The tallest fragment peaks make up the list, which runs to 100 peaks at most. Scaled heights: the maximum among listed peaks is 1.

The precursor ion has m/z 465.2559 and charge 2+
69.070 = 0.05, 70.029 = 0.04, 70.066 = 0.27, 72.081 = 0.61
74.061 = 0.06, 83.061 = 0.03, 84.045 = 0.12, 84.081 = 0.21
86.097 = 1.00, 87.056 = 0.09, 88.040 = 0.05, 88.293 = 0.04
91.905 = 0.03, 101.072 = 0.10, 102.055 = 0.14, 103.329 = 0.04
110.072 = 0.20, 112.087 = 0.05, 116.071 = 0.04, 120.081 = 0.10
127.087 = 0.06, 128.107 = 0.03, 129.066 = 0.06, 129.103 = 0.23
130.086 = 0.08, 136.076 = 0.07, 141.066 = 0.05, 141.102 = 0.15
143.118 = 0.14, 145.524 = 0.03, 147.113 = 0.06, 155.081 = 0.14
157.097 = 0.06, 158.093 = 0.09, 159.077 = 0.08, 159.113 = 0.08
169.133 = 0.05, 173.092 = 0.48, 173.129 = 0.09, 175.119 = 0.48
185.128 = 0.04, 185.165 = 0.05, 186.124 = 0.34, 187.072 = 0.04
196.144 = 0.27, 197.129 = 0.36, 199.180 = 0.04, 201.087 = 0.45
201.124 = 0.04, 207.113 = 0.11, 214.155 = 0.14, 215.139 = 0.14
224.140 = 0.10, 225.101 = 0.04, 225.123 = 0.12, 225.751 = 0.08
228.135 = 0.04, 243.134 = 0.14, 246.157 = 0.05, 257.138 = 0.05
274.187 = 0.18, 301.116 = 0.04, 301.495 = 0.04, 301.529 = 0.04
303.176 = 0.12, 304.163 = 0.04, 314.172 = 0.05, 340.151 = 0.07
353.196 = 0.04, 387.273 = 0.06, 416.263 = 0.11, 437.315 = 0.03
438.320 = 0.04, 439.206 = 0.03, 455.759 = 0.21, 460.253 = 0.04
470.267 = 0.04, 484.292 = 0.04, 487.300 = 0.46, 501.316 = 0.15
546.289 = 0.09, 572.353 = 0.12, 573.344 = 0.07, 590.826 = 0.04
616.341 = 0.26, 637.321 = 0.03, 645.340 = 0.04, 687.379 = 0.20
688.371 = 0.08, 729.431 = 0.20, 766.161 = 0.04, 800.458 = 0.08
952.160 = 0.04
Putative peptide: AELEALGAR, probability 99%
Elemental formula: C39H68N12O14 | Precursor mass error: -0.6 ppm | Intensity explained: 35% | Backbone bonds with an ion: 7 of 8
Assigned peaks:
- 84.045: imm. E-H2O
- 86.097: imm. L/I
- 102.055: imm. E
- 112.087: imm. R-NH3
- 158.093: y(1)-NH3
- 173.092: a(2)
- 175.119: y(1)
- 201.087: b(2)
- 246.157: y(2)
- 303.176: y(3)
- 314.172: b(3)
- 416.263: y(4)
- 487.300: y(5)
- 616.341: y(6)
- 729.431: y(7)
Apparently also in the isolation window: QLDANLVR (2+, m/z 464.77): y(2) 274.187, y(3) 387.273, y(4) 501.316, y(5) 572.353, y(6) 687.379

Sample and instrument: The origin of the sample is Streptomyces peucetius subsp. caesius. The digesting enzyme was trypsin. Acquisition: HCD on Q Exactive HF.